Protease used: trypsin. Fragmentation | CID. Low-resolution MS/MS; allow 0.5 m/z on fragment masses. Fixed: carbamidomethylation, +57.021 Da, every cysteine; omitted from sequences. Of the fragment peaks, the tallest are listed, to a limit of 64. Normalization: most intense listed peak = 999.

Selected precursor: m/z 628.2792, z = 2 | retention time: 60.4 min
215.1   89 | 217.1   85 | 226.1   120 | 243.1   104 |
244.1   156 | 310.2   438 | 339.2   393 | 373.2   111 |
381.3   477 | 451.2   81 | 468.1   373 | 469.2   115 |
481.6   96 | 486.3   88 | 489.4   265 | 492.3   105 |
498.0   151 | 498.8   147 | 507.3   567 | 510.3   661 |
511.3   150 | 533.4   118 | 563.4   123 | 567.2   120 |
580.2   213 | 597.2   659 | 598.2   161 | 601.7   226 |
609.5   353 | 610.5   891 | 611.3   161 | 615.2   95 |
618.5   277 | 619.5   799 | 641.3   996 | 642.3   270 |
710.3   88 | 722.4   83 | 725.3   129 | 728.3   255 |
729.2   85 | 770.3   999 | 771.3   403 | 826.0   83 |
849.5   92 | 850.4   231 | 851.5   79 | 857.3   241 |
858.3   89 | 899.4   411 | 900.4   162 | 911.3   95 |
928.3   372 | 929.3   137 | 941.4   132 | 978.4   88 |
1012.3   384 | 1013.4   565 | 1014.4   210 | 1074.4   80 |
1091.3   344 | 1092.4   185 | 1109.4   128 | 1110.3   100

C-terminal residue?
Lysine, written K.

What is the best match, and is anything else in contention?
1. ELNEEMEAYK, firm

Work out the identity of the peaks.
215.1: a2, 243.1: b2, 310.2: y2, 339.2: b3-H2O, 381.3: y3, 468.1: b4-H2O, 486.3: b4, 492.3: y4-H2O, 507.3: y8++, 510.3: y4, 511.3: y4 13C, 615.2: b5, 619.5: precursor-H2O++, 641.3: y5, 642.3: y5 13C, 728.3: b6-H2O, 770.3: y6, 771.3: y6 13C, 857.3: b7-H2O, 899.4: y7, 900.4: y7 13C, 1013.4: y8, 1014.4: y8 13C, 1109.4: b9, 1110.3: b9 13C

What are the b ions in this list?
b2, b4, b5 and b9.

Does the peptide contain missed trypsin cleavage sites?
No missed cleavages.

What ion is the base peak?
That peak, m/z 770.3, is y6: the last 6 residues (EMEAYK), charge 1+.